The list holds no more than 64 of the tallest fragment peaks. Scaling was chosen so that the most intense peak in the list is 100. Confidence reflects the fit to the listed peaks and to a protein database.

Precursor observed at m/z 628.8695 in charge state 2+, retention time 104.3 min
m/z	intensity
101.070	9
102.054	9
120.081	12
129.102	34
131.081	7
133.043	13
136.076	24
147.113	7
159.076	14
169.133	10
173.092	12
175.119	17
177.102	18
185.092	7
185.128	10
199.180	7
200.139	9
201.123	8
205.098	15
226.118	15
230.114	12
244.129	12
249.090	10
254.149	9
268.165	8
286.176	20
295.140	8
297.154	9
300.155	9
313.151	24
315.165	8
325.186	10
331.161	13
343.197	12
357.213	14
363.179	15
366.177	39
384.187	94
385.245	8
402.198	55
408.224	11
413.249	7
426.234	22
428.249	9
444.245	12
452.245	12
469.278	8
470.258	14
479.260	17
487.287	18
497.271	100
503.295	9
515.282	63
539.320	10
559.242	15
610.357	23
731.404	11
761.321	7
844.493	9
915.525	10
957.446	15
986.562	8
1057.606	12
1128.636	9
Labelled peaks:
- y1 +R, 175.119
- y4 +LQS, 503.295
- y6 +LD, 731.404
- y7 +I, 844.493
- y8 +A, 915.525
- y9 +A, 986.562
- y10 +A, 1057.606
- y11 +A, 1128.636
- b2 +KA, 200.139
- b5 +AAA, 413.249
- b3-NH3, 254.149
- b4-NH3, 325.186
- Imm-Q, 101.070
Shortlist: {"KAAAAILDLQSR": 0.90}
Mods: none; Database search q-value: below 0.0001; Residues the ladder does not order: L7-D8, L9-S11

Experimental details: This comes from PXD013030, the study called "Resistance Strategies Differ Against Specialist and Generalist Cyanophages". The study examines how naturally resistant marine Synechococcus cyanobacteria resist infection by specialist and generalist cyanophages, and whether resistance acts outside the cell (blocking entry) or inside it (arrest during infection). Proteomics was run on cyanobacterial cultures infected with cyanophages, plus an uninfected culture. Conditions of this sample: organism: Synechococcus; treatment: cyanophage infection. The proteins were cleaved with trypsin. Instrument: Q Exactive (fragmentation by HCD).